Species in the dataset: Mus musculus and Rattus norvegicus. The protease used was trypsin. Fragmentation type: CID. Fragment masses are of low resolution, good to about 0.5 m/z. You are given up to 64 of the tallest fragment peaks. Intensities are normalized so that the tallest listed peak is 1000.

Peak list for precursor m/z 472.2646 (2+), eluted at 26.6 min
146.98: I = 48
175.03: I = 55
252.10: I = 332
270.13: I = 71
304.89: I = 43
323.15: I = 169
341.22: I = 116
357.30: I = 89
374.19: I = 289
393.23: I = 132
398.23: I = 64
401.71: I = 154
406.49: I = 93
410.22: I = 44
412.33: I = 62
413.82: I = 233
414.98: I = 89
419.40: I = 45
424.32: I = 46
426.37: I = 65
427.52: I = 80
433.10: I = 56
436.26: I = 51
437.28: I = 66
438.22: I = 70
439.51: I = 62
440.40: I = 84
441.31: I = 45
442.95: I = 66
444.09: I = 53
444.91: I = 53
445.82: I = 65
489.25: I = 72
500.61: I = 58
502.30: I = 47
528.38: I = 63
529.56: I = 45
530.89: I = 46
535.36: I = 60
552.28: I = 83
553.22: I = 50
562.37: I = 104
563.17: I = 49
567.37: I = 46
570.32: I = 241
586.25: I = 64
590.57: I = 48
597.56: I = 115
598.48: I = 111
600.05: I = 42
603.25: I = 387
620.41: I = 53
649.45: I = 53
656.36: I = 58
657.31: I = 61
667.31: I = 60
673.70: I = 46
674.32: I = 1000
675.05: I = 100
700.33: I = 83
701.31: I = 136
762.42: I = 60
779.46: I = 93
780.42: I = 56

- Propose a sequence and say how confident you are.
  (fo)-LKANDNLK (confidence 0.85) or something else (confidence 0.15)

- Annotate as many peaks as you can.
  b2-H2O+ 252.10, b2+ 270.13, b3-H2O+ 323.15, b3+ 341.22, y3+ 374.19, y7++ 401.71, b4-H2O+ 437.28, b4-NH3+ 438.22, y4+ 489.25, b5-H2O+ 552.28, b5+ 570.32, y5-NH3+ 586.25, y5+ 603.25, y6-NH3+ 657.31, b6-NH3+ 667.31, y6+ 674.32, b7-H2O+ 779.46

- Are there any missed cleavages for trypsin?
  Missed sites: 1, after K2.